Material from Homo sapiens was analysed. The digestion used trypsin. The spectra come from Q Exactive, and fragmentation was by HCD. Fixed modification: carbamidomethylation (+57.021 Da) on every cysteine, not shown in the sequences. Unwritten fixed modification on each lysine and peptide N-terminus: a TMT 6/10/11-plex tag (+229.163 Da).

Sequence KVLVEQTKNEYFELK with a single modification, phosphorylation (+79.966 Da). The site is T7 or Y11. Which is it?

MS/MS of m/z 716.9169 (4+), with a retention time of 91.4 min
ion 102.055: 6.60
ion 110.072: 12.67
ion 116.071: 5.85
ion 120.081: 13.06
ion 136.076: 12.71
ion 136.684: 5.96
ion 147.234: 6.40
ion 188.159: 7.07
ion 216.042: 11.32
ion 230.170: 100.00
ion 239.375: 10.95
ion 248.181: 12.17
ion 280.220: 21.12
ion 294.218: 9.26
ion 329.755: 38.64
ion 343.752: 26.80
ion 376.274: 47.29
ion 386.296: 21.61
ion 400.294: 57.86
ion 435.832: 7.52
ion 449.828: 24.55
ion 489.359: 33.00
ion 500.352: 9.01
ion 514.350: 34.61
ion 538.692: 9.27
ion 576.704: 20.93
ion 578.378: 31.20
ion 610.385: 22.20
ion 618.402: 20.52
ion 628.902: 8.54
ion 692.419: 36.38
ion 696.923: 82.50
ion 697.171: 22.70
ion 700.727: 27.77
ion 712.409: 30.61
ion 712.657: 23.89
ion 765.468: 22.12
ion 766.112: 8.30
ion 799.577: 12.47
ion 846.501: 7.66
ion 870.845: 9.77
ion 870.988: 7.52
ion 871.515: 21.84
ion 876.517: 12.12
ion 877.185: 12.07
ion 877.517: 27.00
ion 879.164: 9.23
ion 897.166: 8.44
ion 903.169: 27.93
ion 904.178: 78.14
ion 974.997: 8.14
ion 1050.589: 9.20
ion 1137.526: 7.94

The peptide is KVLVEQTKNEY[+79.9663]FELK, with the modification on Y11. The assignment to Y11 agrees with b_8 3+ at 538.692, b_9 3+ at 576.704 and b_7 2+ at 628.902, while the assignment to T7 does not.

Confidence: very high
Annotated peaks: immonium E = 102.055, immonium F = 120.081, immonium Y = 136.076, immonium Y(ph) = 216.042, cleaved tag = 230.170, b_1 2+ = 294.218, b_2 2+ = 343.752, y_1 = 376.274, b_3 2+ = 400.294, b_4 2+ = 449.828, y_2 = 489.359, b_5 2+ = 514.350, b_8 3+ = 538.692, b_9 3+ = 576.704, b_6 2+ = 578.378, y_3 = 618.402, b_7 2+ = 628.902, p-H3PO4 4+ = 692.419, b_11 3+ = 700.727, p-H2O 4+ = 712.409, p-NH3 4+ = 712.657, y_4 = 765.468, b_3 = 799.577, y_11-H2O 2+ = 974.997, b_11 2+ = 1050.589